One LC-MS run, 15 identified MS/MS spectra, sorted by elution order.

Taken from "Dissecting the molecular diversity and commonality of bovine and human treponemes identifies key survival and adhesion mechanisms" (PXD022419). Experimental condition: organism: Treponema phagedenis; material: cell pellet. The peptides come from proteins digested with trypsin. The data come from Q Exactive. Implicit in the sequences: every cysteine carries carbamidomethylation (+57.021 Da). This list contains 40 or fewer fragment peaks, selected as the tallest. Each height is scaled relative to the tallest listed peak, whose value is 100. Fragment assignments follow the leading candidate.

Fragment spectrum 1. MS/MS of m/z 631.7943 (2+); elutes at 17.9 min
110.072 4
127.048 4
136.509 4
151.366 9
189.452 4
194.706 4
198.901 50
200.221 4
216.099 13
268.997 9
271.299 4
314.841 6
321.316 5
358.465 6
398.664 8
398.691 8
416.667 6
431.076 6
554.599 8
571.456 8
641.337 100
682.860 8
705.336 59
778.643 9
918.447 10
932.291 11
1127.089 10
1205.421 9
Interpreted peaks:
ion	m/z
b2	216.099
y6-CH4SO	641.337
y6	705.336
y8	918.447
Interpretation: TNENVPAQM(+15.99)SR
Probability: 0.90
Cleavages seen: 3 of 10
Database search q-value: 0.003
Protein match: Phosphonopyruvate decarboxylase (aepY, A0AAE6M8U1)
Location: 176-186

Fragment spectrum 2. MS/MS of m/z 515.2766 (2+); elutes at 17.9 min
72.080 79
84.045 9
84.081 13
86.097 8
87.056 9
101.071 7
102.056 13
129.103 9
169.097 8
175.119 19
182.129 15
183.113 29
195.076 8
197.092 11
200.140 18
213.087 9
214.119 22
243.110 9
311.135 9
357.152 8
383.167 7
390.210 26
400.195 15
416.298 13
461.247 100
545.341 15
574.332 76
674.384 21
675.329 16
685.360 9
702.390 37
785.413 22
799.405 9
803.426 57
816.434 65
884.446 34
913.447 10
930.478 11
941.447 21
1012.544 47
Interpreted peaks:
ion	m/z
imm. V	72.080
imm. Q-NH3	84.045
imm. L/I	86.097
imm. N	87.056
imm. Q	101.071
y1	175.119
b2-NH3	197.092
b2	214.119
int NQ	243.110
b3-NH3	311.135
int NNQ	357.152
y3	390.210
y4	461.247
y5	574.332
y6-NH3	685.360
y6	702.390
y7-NH3	799.405
y7	816.434
y8-NH3	913.447
y8	930.478
Interpretation: VNNQIASQR
Probability: 0.99
Cleavages seen: 7 of 8
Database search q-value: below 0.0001
Likely co-fragmented peptide: QVEEEIRK/2 at m/z 515.78, with y3 416.298, y4 545.341, y5 674.384, y6 803.426, b7 884.446

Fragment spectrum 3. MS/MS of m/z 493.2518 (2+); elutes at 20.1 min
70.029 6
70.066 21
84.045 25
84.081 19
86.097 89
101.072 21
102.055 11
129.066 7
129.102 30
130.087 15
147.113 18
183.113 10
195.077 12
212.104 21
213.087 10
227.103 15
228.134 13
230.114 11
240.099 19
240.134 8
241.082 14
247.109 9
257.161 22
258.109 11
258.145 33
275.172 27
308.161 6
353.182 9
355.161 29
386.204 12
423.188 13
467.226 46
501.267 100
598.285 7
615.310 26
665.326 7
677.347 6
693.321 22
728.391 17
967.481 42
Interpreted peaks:
ion	m/z
imm. P	70.066
imm. E-H2O	84.045
imm. K-NH3	84.081
imm. L/I	86.097
a1	101.072
imm. E	102.055
y1-H2O	129.102
y1-NH3	130.087
y1	147.113
int NP	212.104
int PE	227.103
int LN	228.134
a2	230.114
b2-H2O	240.099
b2-NH3	241.082
y2-H2O	257.161
b2	258.109
y2-NH3	258.145
y2	275.172
y5++	308.161
b3-H2O	353.182
int PEQ	355.161
y3-H2O	386.204
b4-H2O	467.226
y4	501.267
y5-NH3	598.285
y5	615.310
b6-H2O	693.321
y6	728.391
Interpretation: QELNPEQK
Probability: 0.99
Cleavages seen: 5 of 7
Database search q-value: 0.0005
Protein match: Uncharacterized protein (TPHV1_510029, A0A0B7GZA2)
Location: 191-198

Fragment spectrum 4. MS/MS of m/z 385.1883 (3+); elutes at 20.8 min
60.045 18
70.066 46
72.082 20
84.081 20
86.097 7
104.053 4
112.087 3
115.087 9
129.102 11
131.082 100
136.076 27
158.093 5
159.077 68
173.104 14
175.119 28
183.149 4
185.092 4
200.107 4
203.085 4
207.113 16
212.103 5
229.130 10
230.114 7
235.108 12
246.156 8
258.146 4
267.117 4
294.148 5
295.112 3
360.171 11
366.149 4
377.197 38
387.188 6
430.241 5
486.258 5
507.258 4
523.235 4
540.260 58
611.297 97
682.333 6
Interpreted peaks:
ion	m/z
imm. P	70.066
imm. V	72.082
imm. K-NH3	84.081
imm. M	104.053
y1-H2O	129.102
imm. Y	136.076
b3-H2O++	185.092
b2	258.146
y2	294.148
b3	387.188
b4	486.258
y4-CH4SO	507.258
Interpretation: KEEVPNYM(+15.99)K
Probability: 0.85
Cleavages seen: 4 of 8
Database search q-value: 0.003
Protein match: glycerophosphodiester phosphodiesterase (glpQ, A0AAE6IW36)
Location: 313-321
Likely co-fragmented peptide: SAAYMAR/2 at m/z 385.19, with b2 159.077, y1 175.119, b3 230.114, y2 246.156, y3 377.197, y4 540.260, y5 611.297, y6 682.333

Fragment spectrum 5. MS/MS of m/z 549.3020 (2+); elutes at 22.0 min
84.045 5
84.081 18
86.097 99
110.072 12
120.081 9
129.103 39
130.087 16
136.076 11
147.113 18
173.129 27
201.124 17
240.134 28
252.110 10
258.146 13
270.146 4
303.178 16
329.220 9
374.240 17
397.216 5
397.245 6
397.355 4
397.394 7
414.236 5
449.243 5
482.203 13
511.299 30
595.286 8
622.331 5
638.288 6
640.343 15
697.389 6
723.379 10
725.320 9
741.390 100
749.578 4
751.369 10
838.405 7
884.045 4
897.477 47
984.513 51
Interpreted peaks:
ion	m/z
imm. E-H2O	84.045
imm. K-NH3	84.081
imm. L/I	86.097
imm. H	110.072
y1-H2O	129.103
y1-NH3	130.087
y1	147.113
a2	173.129
b2	201.124
b3-H2O	240.134
int HN	252.110
b3	258.146
y3	374.240
y8++	449.243
int TEHN	482.203
y4	511.299
y5-H2O	622.331
y5	640.343
y6-H2O	723.379
y6	741.390
b8	838.405
y8	897.477
y9	984.513
Interpretation: LSGVTEHNLK
Probability: 0.99
Cleavages seen: 9 of 9
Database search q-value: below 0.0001
Protein match: UvrABC system protein A (uvrA, A0A0B7GW84)
Location: 629-638

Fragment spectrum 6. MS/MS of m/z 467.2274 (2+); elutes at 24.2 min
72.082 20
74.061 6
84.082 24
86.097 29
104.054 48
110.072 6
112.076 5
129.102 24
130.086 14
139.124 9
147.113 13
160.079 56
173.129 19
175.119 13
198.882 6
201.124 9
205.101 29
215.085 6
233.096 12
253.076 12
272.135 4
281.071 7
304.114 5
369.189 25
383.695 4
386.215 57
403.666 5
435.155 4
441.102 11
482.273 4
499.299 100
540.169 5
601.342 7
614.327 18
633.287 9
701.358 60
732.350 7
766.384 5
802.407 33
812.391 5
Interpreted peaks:
ion	m/z
imm. T	74.061
imm. L/I	86.097
imm. M	104.054
y1	175.119
a2	205.101
b2-H2O	215.085
b2	233.096
y2-NH3	272.135
int TSD	304.114
y3-NH3	369.189
y3	386.215
b4	435.155
y4-NH3	482.273
y4	499.299
y5	614.327
y6	701.358
y7	802.407
Interpretation: MTSDIPNR
Probability: 0.99
Cleavages seen: 6 of 7
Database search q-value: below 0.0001
Protein match: DNA-directed RNA polymerase subunit beta (rpoB, A0A0B7GX19)
Location: 814-821

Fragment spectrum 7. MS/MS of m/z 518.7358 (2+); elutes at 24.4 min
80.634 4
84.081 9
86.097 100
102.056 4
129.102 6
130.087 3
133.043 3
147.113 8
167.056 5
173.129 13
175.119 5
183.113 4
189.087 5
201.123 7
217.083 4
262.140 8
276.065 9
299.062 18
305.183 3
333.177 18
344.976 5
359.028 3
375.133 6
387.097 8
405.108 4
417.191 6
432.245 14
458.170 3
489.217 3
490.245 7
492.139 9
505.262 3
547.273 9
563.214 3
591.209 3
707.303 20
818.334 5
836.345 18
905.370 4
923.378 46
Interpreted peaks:
ion	m/z
imm. K-NH3	84.081
imm. L/I	86.097
imm. E	102.056
y1-H2O	129.102
y1-NH3	130.087
imm. C(cam)	133.043
y1	147.113
a2	173.129
b2-H2O	183.113
int SE-CO	189.087
b2	201.123
int SE	217.083
y2	262.140
int CD	276.065
y3	333.177
int CDV	375.133
int ECD-H2O	387.097
int ECD	405.108
y4	432.245
int SECD	492.139
y5	547.273
y6	707.303
y7-H2O	818.334
y7	836.345
y8-H2O	905.370
y8	923.378
Interpretation: ISECDVADK
Probability: 0.99
Cleavages seen: 8 of 8
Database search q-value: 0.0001
Protein match: Aminopeptidase P family protein (FUT82_13130, A0A0B7GR24)
Location: 331-339

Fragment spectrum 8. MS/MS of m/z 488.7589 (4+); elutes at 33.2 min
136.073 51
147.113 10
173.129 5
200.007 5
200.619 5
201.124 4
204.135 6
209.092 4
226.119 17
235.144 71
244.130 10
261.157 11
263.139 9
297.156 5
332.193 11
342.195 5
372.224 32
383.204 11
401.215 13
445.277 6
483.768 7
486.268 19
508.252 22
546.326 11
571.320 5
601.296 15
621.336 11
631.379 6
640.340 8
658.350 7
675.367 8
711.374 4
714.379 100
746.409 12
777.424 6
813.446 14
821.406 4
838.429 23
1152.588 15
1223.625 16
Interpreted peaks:
ion	m/z
imm. Y	136.073
y1	147.113
y2-NH3	244.130
y2	261.157
b3-NH3	297.156
y3	332.193
b4-H2O	383.204
b4	401.215
y4	445.277
y8++	483.768
y5	546.326
b6	571.320
b7-H2O	640.340
b7	658.350
y6	675.367
b8-H2O	711.374
y7-NH3	821.406
y7	838.429
y10	1152.588
y11	1223.625
Interpretation: KANSLGSAAADKYETLANK
Probability: 0.99
Cleavages seen: 13 of 18
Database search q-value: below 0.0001
Likely co-fragmented peptide: HIQEIVDLENKK/3 at m/z 489.27, with b4 508.252, b5 621.336, y5 631.379, y6 746.409

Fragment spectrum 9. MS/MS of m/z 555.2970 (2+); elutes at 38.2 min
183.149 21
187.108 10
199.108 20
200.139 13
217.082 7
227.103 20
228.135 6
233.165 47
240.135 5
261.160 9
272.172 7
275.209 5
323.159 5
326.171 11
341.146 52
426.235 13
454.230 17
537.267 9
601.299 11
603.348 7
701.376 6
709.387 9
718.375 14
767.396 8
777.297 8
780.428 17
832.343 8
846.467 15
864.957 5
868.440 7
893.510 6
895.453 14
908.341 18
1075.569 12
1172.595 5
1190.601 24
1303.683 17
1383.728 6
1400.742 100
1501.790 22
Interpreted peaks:
ion	m/z
b2	217.082
y6	709.387
y7	780.428
y8	893.510
Interpretation: TDIATYQGLK
Probability: 0.90
Cleavages seen: 3 of 9
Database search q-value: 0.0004
Likely co-fragmented peptide: FIPENITPIDTQKDEQAKK/4 at m/z 554.55, with b2 261.160, y2 275.209, b5 601.299, y5 603.348, y6 718.375, y7 846.467, y9 1075.569, y10 1190.601, y11 1303.683, y12 1400.742, y13 1501.790

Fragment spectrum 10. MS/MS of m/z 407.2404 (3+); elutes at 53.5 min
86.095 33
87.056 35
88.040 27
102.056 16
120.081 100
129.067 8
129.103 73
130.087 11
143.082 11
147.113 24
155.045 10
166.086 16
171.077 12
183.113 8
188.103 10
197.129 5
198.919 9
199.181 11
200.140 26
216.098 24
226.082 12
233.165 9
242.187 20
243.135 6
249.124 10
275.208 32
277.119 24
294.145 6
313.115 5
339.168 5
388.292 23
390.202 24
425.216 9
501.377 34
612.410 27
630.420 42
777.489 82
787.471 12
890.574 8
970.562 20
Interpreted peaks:
ion	m/z
imm. L/I	86.095
a1	87.056
imm. E	102.056
imm. F	120.081
y1-H2O	129.103
y1-NH3	130.087
y1	147.113
a2	188.103
b2	216.098
int LK	242.187
int EL	243.135
int FE-CO	249.124
y2	275.208
int FE	277.119
b3-NH3	313.115
y3	388.292
int IFE	390.202
b4-H2O	425.216
y4	501.377
y5-H2O	612.410
y5	630.420
y6	777.489
y7	890.574
Interpretation: NTNIFELLKK
Probability: 0.99
Cleavages seen: 8 of 9
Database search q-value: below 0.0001

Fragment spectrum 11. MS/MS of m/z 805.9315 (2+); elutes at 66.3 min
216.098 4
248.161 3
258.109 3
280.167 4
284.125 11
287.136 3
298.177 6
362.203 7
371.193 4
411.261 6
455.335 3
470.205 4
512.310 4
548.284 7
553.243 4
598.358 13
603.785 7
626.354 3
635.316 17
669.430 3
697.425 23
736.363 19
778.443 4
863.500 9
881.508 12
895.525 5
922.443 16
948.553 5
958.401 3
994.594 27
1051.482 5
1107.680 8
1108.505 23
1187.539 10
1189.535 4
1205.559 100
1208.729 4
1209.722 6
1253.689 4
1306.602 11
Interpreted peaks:
ion	m/z
b2	216.098
b3	287.136
y7	778.443
y9	948.553
y12	1253.689
Interpretation: TNAAGTFGIGNVFTLK
Probability: 0.90
Cleavages seen: 5 of 15
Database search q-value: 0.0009
Likely co-fragmented peptide: VKQEIVPSLLTPGEWTSWNTK/3 at m/z 805.10, with y2 248.161, y3 362.203, y4 548.284, b5 598.358, y5 635.316, b6 697.425, y6 736.363, b8 881.508, y7 922.443, b9 994.594, y8 1051.482, b10 1107.680, y9 1108.505, y10 1205.559, b11 1208.729, y11 1306.602

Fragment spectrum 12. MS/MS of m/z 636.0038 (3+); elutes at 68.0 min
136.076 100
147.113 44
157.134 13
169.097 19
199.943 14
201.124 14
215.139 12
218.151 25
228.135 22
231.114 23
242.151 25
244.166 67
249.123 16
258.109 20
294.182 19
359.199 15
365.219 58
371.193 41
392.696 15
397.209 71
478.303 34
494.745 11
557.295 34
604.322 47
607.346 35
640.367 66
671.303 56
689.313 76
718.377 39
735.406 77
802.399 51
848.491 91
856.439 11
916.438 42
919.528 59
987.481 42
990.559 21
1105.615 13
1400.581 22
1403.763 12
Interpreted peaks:
ion	m/z
y1	147.113
y2-NH3	201.124
int TL	215.139
y2	218.151
int LN	228.135
int LQ	242.151
int QE	258.109
y6-H2O++	359.199
y3	365.219
int LQE	371.193
b7-H2O++	392.696
y4	478.303
y5	607.346
b6-H2O	671.303
b6	689.313
y6-NH3	718.377
y6	735.406
b7	802.399
y7	848.491
b8	916.438
y8	919.528
b9	987.481
y9	990.559
Interpretation: KNEDTTLNAALQELFAK
Probability: 0.99
Cleavages seen: 11 of 16
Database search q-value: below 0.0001

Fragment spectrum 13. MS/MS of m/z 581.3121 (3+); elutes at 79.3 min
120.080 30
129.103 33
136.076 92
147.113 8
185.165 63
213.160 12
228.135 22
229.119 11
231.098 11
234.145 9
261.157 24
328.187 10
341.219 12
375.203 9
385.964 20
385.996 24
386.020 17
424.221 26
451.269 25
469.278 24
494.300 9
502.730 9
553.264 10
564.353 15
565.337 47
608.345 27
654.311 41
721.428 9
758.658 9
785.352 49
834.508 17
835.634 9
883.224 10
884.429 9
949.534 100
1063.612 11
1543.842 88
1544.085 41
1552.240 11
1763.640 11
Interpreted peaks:
ion	m/z
y1-H2O	129.103
imm. Y	136.076
y1	147.113
y2	261.157
int LLN	341.219
y3	424.221
b4-H2O	451.269
b4	469.278
y4	553.264
b5-H2O	564.353
b5-NH3	565.337
y5	654.311
y6	785.352
y7	884.429
Interpretation: QLLNILYVMTEYNK
Probability: 0.99
Cleavages seen: 8 of 13
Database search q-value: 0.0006
Protein match: Alpha-1,4 glucan phosphorylase (glgP, A0A0B7H314)
Location: 553-566

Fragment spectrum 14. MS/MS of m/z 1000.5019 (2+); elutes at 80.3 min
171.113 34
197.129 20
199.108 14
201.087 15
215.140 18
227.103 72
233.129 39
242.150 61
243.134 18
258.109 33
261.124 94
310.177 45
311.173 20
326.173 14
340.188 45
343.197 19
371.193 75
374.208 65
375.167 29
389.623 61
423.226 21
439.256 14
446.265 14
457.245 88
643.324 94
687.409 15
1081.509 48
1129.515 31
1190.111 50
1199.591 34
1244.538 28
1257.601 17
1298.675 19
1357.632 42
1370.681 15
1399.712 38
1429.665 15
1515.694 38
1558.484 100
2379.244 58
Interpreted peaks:
ion	m/z
y4	446.265
y6	687.409
y11	1298.675
y12	1399.712
Interpretation: FNPEITVSDYFQIIEGK
Probability: 0.90
Close rivals: LGAEISAIDEDIEWFYK picked at isotope +1 (prob. 0.05)
Cleavages seen: 4 of 16
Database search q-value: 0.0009

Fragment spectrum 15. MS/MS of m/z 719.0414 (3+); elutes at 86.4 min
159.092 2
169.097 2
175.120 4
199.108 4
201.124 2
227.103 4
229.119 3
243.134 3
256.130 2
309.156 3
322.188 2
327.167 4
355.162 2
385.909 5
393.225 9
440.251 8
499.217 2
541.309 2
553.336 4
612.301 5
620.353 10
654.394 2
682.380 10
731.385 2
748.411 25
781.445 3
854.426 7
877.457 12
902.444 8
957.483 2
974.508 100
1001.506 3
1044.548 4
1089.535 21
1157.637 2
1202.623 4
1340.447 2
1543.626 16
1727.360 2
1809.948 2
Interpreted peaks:
ion	m/z
int PA	169.097
y1	175.120
int PE-CO	199.108
int EV-CO	201.124
int PE	227.103
int EV	229.119
int LE	243.134
int PAS	256.130
y2	322.188
int PASA	327.167
int PEQ	355.162
y3	393.225
int PASAL	440.251
b6	499.217
int PASALL	553.336
b7	612.301
y5	620.353
y6-NH3	731.385
y6	748.411
b9	854.426
y7	877.457
y8-NH3	957.483
y8	974.508
y9	1089.535
y10	1202.623
Interpretation: GDPASALLEVLDPEQNIAFR
Probability: 0.99
Cleavages seen: 12 of 19
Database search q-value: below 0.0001
Protein match: Lon protease (lon, A0A0B7GSF2)
Location: 490-509